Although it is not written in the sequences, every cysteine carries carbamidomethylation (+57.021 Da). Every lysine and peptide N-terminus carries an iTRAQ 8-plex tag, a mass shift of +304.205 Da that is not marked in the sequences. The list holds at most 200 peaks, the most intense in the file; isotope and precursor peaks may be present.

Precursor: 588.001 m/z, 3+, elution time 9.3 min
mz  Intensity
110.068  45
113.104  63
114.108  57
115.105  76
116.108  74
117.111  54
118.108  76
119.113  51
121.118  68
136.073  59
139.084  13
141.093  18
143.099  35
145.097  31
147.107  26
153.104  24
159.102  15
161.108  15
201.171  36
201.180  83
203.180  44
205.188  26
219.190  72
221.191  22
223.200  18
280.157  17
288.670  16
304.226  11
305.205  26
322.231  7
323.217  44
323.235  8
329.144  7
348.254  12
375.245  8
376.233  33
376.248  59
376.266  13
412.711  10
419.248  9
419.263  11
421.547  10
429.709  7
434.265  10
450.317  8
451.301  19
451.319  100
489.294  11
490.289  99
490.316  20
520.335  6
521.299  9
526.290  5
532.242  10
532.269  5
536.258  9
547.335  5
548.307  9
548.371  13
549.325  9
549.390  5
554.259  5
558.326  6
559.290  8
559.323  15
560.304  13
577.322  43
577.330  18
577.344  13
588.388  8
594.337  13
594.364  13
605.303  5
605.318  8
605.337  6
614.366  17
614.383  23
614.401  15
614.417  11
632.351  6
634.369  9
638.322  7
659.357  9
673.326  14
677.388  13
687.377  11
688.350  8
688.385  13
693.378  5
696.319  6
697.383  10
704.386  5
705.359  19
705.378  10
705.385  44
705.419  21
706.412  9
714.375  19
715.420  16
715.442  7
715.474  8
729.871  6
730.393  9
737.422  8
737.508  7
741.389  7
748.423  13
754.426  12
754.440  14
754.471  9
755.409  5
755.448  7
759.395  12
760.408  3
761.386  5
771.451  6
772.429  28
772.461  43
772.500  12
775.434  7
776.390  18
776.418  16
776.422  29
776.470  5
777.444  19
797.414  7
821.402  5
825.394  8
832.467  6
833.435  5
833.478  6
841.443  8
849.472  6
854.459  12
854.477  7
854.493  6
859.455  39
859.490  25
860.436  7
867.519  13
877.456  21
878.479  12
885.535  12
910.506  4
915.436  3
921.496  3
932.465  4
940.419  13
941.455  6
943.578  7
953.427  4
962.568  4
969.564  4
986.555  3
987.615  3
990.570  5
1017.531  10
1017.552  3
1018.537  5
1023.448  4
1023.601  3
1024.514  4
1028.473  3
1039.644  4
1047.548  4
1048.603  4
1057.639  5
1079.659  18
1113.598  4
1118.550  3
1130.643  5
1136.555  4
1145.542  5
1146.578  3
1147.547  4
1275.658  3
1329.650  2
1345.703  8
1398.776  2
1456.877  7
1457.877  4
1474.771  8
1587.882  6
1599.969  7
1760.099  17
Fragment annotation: 451.319 (y1 +K) | 614.383 (y2 +Y) | 715.420 (y3 +T) | 772.461 (y4 +G) | 885.535 (y5 +L) | 1057.639 (y7 +AT) | 376.248 (b1 +A) | 490.289 (b2 +N) | 577.322 (b3 +S) | 705.385 (b4 +Q) | 776.422 (b5 +A) | 877.456 (b6 +T) | 990.570 (b7 +L) | 754.440 (y4-H2O) | 867.519 (y5-H2O) | 434.265 (y5-H2O++) | 969.564 (y6-NH3) | 559.323 (b3-H2O) | 560.304 (b3-NH3) | 687.377 (b4-H2O) | 688.350 (b4-NH3) | 759.395 (b5-NH3) | 859.455 (b6-H2O) | 860.436 (b6-NH3) | 348.254 (a1) | 549.325 (a3) | 677.388 (a4) | 748.423 (a5) | 849.472 (a6) | 136.073 (imm. Y) | 113.104 (reporter ion) | 114.108 (reporter ion) | 115.105 (reporter ion) | 116.108 (reporter ion) | 117.111 (reporter ion) | 118.108 (reporter ion) | 119.113 (reporter ion) | 121.118 (reporter ion) | 755.448 (y4-H2O isotope)
Match: ANSQATLGTYK
Reliability: almost certain, 99%
Chemical formula: C63[13C]14H128N20[15N]2O24
Calculated mass: 1760.9882 Da
Share of listed intensity explained: 43%
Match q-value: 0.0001
Measured neutral mass: 1760.981 Da
Order not shown by the fragments: none

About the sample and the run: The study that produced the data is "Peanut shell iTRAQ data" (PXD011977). The material is from Arachis hypogaea. Sample details: run type: fraction series; material: shell; extract: high-pH reversed-phase peptide fraction; itraq channels: mixed treatment conditions. Digest: trypsin. Source instrument: TripleTOF 5600.